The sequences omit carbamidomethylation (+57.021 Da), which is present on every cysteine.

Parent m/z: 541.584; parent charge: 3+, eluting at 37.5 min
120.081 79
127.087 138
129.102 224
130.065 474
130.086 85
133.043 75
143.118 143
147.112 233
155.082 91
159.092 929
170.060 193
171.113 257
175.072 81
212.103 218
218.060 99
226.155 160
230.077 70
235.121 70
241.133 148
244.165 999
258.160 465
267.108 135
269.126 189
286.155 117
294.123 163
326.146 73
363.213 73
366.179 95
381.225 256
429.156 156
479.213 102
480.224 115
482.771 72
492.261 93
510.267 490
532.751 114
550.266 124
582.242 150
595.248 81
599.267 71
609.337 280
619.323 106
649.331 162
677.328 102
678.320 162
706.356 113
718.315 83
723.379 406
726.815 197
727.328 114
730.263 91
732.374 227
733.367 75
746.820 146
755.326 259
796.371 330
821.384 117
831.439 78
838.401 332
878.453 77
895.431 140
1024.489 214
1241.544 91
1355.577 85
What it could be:
* LGPNGCWDNVEHPK | high
Modifications: only the fixed ones
Calculated mass: 1621.7307 Da
Share of listed intensity explained: 68%
Backbone bonds with an ion: 12 of 13
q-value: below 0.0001
From protein: N-acetylmuramoyl-L-alanine amidase (pglyrp2, A0A8P4G1N3)
Residues: 176-189
Organism: Dicentrarchus labrax
Neutral mass: 1621.730 Da
Annotated peaks: internal GP-CO 127.09, y1-H2O 129.10, y1-NH3 130.09, imm C(cam) 133.04, a2 143.12, y1 147.11, internal GP 155.08, imm W 159.09, b2 171.11, internal PN 212.10, internal GC 218.06, y2-H2O 226.16, internal DN 230.08, internal HP 235.12, y2 244.17, internal EH 267.11, internal GPN 269.13, internal GPNG 326.15, y3-H2O 363.21, internal VEH 366.18, y3 381.23, internal PNGC 429.16, internal NVEH 480.22, y4-H2O 492.26, y4 510.27, b6-NH3 582.24, b6 599.27, y5 609.34, y6-NH3 706.36, y12-NH3 2+ 718.32, y6 723.38, y12 2+ 726.82, internal PNGCWD 730.26, y13-NH3 2+ 746.82, y13 2+ 755.33, y7-NH3 821.38, y7 838.40, y8 1024.49, y10 1241.54, y11 1355.58

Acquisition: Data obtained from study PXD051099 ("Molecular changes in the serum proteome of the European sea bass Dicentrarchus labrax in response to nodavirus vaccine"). The origin of the sample is Dicentrarchus labrax. The sample: material: blood serum. Digestion protease: trypsin. What were the spectra measured on? Orbitrap Exploris 480.